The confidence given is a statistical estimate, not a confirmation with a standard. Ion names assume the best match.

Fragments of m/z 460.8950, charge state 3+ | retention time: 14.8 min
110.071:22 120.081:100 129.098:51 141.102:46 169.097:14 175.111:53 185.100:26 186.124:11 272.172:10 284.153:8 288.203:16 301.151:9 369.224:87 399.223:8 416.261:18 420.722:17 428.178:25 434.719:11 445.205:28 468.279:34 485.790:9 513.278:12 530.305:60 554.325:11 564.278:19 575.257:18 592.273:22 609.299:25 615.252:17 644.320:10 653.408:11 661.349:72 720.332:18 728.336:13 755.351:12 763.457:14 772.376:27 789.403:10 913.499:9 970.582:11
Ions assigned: [(288.203, "y2 +LR"), (416.261, "y3 +Q"), (530.305, "y4 +N"), (661.349, "y5 +M"), (789.403, "y6 +Q"), (186.124, "b1 +[Carbamidomethyl]-K"), (301.151, "b2 +D"), (445.205, "b4 +SG"), (592.273, "b5 +F"), (720.332, "b6 +Q"), (513.278, "y4-NH3"), (644.320, "y5-NH3"), (772.376, "y6-NH3"), (428.178, "b4-NH3"), (564.278, "a5"), (120.081, "Imm-F")]
Leading candidate: [Carbamidomethyl]-KDSGFQMNQLR, probability 0.55; else K[Carbamidomethyl]DSGFQMNQLR, probability 0.30
Too few site-determining ions to place the modification firmly.
From protein: Serotransferrin (TF, P02787) | Location: 122-132 | Measured neutral mass: 1379.663 Da

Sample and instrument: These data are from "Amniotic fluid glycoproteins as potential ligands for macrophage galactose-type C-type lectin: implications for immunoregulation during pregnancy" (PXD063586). Sample: Homo sapiens. Experimental condition: material: amniotic fluid. Digestion protease: trypsin. For these measurements the instrument was Orbitrap Exploris 480.